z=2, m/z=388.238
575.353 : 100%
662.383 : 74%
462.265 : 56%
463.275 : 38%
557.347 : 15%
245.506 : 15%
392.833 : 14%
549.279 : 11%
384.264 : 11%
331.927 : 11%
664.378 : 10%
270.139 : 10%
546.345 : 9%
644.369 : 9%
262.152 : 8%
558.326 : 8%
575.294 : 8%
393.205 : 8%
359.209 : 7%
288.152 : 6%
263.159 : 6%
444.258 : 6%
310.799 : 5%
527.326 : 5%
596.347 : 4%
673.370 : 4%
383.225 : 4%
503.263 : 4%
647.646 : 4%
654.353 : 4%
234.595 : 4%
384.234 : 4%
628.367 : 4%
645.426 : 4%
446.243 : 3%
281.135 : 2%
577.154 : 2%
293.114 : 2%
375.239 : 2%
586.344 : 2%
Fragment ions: {"262.152": "y2 +SR", "375.239": "y3 +L", "462.265": "y4 +S", "575.353": "y5 +L", "662.383": "y6 +S", "444.258": "y4-H2O", "557.347": "y5-H2O", "558.326": "y5-NH3", "644.369": "y6-H2O", "383.225": "b4-H2O"}
Suggested sequence: LSLSLSR (confidence 99%)
Modified residues: none | Formula: C33H62N10O11 | Monoisotopic mass: 774.4600 Da | Explained intensity: 56% | Cleavages seen: 5 of 6 | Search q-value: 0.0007 | Precursor neutral mass: 774.461 Da | Residues the ladder does not order: S6-R7

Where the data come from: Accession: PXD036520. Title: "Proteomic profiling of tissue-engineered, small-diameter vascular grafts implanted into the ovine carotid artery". Derived from Ovis aries. For digestion, trypsin was used. Instrument: timsTOF Pro.